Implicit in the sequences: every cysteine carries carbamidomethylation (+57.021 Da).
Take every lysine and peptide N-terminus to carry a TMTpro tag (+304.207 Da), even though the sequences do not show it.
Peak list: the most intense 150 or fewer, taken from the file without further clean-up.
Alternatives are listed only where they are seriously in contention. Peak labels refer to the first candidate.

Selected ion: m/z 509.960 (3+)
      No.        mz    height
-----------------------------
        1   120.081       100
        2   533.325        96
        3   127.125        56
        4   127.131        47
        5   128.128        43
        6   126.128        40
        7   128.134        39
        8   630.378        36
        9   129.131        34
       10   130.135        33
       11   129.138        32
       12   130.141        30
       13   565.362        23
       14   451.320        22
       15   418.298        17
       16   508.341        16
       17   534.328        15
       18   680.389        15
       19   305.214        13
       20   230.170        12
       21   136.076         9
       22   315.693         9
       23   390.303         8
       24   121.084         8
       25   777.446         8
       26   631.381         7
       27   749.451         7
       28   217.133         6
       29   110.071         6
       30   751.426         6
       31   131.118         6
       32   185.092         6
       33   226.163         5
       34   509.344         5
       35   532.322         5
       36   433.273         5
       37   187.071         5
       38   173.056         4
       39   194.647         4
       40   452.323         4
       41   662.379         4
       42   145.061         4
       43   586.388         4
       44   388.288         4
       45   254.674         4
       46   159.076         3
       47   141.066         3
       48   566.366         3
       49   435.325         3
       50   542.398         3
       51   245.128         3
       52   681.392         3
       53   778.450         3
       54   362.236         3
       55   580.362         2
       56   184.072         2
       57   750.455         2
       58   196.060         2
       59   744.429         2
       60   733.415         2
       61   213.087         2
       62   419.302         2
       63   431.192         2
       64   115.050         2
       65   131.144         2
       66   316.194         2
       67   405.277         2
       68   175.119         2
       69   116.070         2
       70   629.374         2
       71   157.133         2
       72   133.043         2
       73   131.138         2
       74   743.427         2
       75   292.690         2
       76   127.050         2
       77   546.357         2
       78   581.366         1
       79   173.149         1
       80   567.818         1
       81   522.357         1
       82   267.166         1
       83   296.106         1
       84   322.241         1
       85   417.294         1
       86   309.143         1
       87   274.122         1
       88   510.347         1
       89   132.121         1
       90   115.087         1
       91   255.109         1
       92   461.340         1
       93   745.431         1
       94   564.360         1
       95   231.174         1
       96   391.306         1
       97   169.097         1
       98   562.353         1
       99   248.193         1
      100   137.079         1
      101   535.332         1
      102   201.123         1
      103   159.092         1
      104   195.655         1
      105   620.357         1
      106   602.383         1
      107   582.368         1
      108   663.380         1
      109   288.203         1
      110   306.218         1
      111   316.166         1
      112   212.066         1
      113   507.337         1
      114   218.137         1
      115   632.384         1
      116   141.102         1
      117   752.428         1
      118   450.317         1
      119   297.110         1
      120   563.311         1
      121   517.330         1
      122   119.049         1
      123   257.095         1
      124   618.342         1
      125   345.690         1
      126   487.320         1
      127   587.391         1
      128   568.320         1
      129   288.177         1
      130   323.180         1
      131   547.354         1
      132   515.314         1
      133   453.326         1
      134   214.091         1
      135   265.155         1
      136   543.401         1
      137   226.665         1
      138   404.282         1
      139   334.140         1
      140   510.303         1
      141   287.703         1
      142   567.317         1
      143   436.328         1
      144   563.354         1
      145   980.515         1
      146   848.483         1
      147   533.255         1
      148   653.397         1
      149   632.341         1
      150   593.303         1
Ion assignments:
internal GG	115.05
imm F	120.08
imm F iso1	121.08
tag reporter	126.13
tag reporter	127.13
tag reporter	127.13
tag reporter	128.13
tag reporter	128.13
tag reporter	129.13
tag reporter	129.14
tag reporter	130.14
tag reporter	130.14
tag reporter	131.14
tag reporter	131.14
internal DG-28	145.06
internal AD-28	159.08
internal DG	173.06
internal DP-28	185.09
internal AD	187.07
internal DP	213.09
internal DP iso1	214.09
internal PF-28	217.13
internal PF-28 iso1	218.14
y1^2	226.16
y1^2 iso1	226.67
internal PF	245.13
y2^2	254.67
cleaved tag	305.21
cleaved tag iso1	306.22
internal PFA	316.17
internal FAD	334.14
a1	390.30
a1 iso1	391.31
b1	418.30
b1 iso1	419.30
internal DPFA	431.19
y1	451.32
y1 iso1	452.32
y1 iso2	453.33
y2	508.34
y2 iso1	509.34
y2 iso2	510.35
b2-18	515.31
b2	533.33
b2 iso1	534.33
b2 iso2	535.33
y3-18	547.35
y3	565.36
y3 iso1	566.37
a3	602.38
b3	630.38
b3 iso1	631.38
b3 iso2	632.38
y4-18	662.38
y4-18 iso1	663.38
y4	680.39
y4 iso1	681.39
y5-18	733.42
a4	749.45
a4 iso1	750.46
y5	751.43
y5 iso1	752.43
b4	777.45
b4 iso1	778.45
b5	848.48
Peptide: LDPFADGGK
How sure: 0.99
Runners-up: -
Mods: only the fixed ones; Chemical formula: C57[13C]14H112N12[15N]4O20; Calculated monoisotopic mass: 1526.8590 Da; Matched intensity: 84%; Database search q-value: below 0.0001; Protein: Splicing factor 3B subunit 1 (SF3B1, O75533); Species: Homo sapiens; Precursor neutral mass: 1526.858 Da; Order not shown by the fragments: none

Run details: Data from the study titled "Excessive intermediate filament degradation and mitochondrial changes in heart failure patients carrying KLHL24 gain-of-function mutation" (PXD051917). The sample material stems from Homo sapiens. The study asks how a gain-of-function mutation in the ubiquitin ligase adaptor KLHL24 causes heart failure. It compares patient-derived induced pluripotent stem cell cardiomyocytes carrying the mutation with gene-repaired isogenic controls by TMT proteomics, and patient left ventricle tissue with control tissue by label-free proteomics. The peptides result from digestion with trypsin. Instrument: Orbitrap Exploris 480, HCD.